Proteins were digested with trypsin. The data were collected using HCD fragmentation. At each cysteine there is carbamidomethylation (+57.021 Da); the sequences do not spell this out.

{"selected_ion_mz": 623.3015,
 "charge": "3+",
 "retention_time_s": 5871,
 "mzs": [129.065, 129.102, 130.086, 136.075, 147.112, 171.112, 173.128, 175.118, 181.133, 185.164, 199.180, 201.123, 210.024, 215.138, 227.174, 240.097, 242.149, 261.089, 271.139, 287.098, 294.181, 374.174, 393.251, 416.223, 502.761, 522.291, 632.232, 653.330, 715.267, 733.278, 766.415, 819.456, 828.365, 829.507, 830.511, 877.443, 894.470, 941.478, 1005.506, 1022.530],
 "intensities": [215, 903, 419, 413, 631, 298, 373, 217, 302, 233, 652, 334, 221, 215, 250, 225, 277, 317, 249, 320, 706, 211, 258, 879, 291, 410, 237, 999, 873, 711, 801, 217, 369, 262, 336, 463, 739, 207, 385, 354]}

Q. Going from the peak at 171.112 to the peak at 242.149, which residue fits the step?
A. The gap comes to 71.037. The residue that fits is alanine (A), residue mass 71.037.

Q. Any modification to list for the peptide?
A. Yes. Present: deamidation on N5.

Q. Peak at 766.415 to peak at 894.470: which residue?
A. The match is glutamine (Q): gap 128.055, residue mass 128.059.

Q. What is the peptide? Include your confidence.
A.
* LGACN[Deamidated]DTLQQLMEVFK (confidence 0.99)

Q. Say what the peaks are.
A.
653.330: y5
129.102: y1-H2O
715.267: b7-H2O
766.415: y6
894.470: y7
733.278: b7
294.181: y2
147.112: y1
877.443: y7-NH3
130.086: y1-NH3
522.291: y4
1005.506: y8-NH3
1022.530: y8
261.089: internal ME
171.112: b2
502.761: y8-H2O++
242.149: b3
393.251: y3
632.232: b6
215.138: internal TL
129.065: internal GA
374.174: internal LME